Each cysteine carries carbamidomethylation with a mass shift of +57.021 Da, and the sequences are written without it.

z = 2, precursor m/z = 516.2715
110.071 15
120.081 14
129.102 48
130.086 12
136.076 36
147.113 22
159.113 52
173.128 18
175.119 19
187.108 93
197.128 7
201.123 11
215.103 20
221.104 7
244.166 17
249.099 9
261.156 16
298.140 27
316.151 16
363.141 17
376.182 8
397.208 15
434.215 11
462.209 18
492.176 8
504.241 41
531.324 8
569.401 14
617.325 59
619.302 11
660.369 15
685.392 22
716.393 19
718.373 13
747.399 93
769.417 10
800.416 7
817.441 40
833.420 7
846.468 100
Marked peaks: 147.113 (y1 +K) | 261.156 (y2 +N) | 376.182 (y3 +D) | 504.241 (y5 +GA) | 617.325 (y6 +L) | 716.393 (y7 +V) | 817.441 (y8 +T) | 215.103 (b2 +DV) | 316.151 (b3 +T) | 129.102 (y1-H2O) | 130.086 (y1-NH3) | 800.416 (y8-NH3) | 298.140 (b3-H2O) | 397.208 (b4-H2O) | 187.108 (a2)
Proposed sequence: DVTVLGADNK, near certain, 99%
Intensity explained: 44%
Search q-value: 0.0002
Peptide ends: one end was not made by the enzyme
Order not shown by the fragments: D1-V2, G6-A7

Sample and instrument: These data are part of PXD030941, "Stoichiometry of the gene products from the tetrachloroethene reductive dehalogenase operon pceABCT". The protein sample was treated with trypsin for digestion. Mass spectrometer: Orbitrap Exploris 480.